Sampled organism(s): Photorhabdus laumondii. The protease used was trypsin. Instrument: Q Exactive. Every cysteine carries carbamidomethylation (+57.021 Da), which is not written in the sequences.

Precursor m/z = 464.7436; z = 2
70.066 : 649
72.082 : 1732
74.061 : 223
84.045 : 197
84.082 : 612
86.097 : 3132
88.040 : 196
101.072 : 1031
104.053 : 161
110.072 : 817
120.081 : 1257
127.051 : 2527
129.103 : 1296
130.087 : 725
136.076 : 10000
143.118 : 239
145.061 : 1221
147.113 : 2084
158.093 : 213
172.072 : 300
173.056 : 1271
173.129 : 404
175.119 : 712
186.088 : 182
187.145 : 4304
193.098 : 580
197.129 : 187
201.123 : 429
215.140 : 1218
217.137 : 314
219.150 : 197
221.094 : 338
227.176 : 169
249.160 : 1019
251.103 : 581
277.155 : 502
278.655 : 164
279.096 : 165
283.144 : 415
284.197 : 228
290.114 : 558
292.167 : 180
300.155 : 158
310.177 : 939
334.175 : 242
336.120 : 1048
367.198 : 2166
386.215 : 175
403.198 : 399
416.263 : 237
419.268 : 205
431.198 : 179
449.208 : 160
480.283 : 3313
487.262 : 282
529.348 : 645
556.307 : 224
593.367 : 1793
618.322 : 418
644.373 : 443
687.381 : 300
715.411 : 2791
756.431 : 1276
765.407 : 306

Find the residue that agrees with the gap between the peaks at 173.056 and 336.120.
The separation is 163.064, consistent with tyrosine (Y) at residue mass 163.063.

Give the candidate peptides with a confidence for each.
GDYLLGYK
Chance of being right: 99%

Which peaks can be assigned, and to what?
mz,ion
84.082,K-NH3 immonium
86.097,L/I immonium
88.040,D immonium
129.103,y1-H2O
130.087,y1-NH3
136.076,Y immonium
145.061,a2
147.113,y1
173.056,b2
193.098,internal-GY-CO
221.094,internal-GY
227.176,internal-LL
249.160,internal-YL-CO
251.103,internal-DY-CO
277.155,internal-YL
279.096,internal-DY
284.197,internal-LLG
292.167,y2-H2O
310.177,y2
334.175,internal-LGY
336.120,b3
367.198,y3
431.198,b4-H2O
449.208,b4
480.283,y4
593.367,y5
756.431,y6
Apparently also in the isolation window: TIADIIQR (2+), giving y1 175.119, b2 215.140, y3 416.263, y4 529.348, y5 644.373, y6 715.411